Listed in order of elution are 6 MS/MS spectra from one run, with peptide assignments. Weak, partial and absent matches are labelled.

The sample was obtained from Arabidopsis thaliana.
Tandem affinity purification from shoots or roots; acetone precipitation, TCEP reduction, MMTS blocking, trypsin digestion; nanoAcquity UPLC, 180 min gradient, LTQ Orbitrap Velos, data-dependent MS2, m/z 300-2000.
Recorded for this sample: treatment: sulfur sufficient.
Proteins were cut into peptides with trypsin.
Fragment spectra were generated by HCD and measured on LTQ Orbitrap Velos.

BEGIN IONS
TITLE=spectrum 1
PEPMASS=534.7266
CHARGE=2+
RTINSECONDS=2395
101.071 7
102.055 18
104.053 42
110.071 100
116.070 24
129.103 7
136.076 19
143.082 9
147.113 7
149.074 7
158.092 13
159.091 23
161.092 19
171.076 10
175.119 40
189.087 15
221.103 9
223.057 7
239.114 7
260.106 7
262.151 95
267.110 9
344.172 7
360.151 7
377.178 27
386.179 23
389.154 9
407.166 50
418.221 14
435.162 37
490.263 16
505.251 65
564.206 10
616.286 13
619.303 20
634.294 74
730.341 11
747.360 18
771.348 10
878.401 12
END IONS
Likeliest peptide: [Gln->pyro-Glu]-QGEHESGWR
Match probability: 99%
Modified residues: cyclisation to pyroglutamate on the N-terminus | Calculated monoisotopic mass: 1067.4421 Da | Explained intensity: 60% | Observed mass: 1067.439 Da | Stretches of unproven order: Q1-E3, G7-W8
Assigned peaks: 110.071 H immonium | 634.294 y(5) | 505.251 y(4) | 407.166 a(4) | 175.119 y(1) | 435.162 b(4) | 377.178 y(6)-H2O++ | 386.179 y(6)++ | 159.091 W immonium | 102.055 E immonium | 418.221 y(3) | 158.092 y(1)-NH3 | 616.286 y(5)-H2O | 564.206 b(5) | 771.348 y(6) | 267.110 internal-EH | 101.071 Q immonium | 344.172 y(2)-NH3 | 239.114 internal-EH-CO

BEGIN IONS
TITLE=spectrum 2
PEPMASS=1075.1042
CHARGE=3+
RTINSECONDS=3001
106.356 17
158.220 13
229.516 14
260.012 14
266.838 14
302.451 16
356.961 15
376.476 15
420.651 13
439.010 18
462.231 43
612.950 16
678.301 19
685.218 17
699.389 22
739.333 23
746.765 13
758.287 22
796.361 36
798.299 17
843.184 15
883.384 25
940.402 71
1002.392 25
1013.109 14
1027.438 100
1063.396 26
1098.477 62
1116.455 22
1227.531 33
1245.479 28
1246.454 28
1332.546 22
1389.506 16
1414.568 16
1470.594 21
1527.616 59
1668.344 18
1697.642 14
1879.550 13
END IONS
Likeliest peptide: GGSGGSHGGGSGFGGESGGSYGGGEEASGSGGGYGGGSGK
Match probability: 90%
Modified residues: none | Calculated monoisotopic mass: 3222.2743 Da | Explained intensity: 65% | Observed mass: 3222.291 Da | Stretches of unproven order: G1-S11, G12-F13, G19-Y21, G23-E25, G32-Y34, G35-K40
Assigned peaks: 1027.438 y(13) | 940.402 y(12) | 1098.477 y(14) | 1527.616 y(19) | 462.231 y(6) | 796.361 y(10) | 1227.531 y(15) | 1245.479 b(16) | 1063.396 b(26)++ | 883.384 y(11) | 1002.392 b(13) | 739.333 y(9) | 1332.546 b(17) | 1116.455 b(15) | 758.287 b(20)-H2O++ | 1470.594 y(18) | 798.299 b(11) | 1389.506 b(18)

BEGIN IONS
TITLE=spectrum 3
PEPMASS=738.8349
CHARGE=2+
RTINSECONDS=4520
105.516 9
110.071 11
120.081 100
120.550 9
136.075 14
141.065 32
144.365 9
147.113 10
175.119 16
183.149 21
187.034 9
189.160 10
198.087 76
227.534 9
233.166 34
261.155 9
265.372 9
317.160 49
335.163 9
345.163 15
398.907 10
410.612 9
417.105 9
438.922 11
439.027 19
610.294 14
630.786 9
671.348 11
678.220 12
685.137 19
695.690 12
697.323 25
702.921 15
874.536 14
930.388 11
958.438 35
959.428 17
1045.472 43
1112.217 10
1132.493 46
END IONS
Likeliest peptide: no confident match
Observed mass: 1475.655 Da

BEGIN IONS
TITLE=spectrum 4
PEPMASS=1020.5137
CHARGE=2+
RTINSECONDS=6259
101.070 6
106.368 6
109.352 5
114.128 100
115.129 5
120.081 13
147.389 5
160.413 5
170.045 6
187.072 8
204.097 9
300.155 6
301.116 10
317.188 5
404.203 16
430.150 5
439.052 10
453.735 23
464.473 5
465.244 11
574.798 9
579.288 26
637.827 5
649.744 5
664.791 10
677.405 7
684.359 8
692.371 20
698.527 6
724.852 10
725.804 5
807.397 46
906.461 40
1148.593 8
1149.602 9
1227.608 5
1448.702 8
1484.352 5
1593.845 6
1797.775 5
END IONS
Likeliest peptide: not identified
Observed mass: 2039.013 Da

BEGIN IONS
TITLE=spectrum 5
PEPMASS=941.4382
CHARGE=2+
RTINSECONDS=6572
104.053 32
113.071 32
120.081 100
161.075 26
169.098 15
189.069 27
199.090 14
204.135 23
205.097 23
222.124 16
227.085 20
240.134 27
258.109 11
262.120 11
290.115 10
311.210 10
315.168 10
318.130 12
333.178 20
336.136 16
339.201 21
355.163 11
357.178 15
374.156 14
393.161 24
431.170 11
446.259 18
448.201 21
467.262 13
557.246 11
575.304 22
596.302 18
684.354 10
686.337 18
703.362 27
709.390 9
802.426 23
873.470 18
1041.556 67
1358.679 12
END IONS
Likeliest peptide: GMFGMTTDPAAVQELEGK
Match probability: 99%
Modified residues: none | Calculated monoisotopic mass: 1880.8648 Da | Explained intensity: 79% | Observed mass: 1880.862 Da | Stretches of unproven order: G1-M2, T6-D8, P9-A10, G17-K18
Assigned peaks: 120.081 F immonium | 1041.556 y(10) | 104.053 M immonium | 240.134 internal-PAA | 189.069 b(2) | 703.362 y(6) | 161.075 a(2) | 393.161 b(4) | 205.097 internal-FG | 204.135 y(2) | 802.426 y(7) | 575.304 y(5) | 339.201 internal-PAAV | 333.178 y(3) | 873.470 y(8) | 446.259 y(4) | 686.337 y(6)-NH3 | 596.302 internal-PAAVQE | 336.136 b(3) | 169.098 internal-PA | 357.178 internal-VQE | 467.262 internal-PAAVQ | 318.130 b(3)-H2O | 1358.679 y(13) | 258.109 internal-QE | 355.163 internal-DPAA | 315.168 y(3)-H2O | 290.115 internal-GMT

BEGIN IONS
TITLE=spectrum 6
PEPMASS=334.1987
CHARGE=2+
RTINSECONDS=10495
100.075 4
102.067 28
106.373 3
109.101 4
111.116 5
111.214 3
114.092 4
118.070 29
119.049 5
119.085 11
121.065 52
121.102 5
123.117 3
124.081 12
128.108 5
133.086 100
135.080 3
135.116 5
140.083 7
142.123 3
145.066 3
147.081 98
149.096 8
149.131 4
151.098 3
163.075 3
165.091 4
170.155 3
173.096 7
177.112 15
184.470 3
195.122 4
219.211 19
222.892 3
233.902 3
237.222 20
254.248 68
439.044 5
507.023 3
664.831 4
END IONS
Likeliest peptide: no confident match
Observed mass: 666.383 Da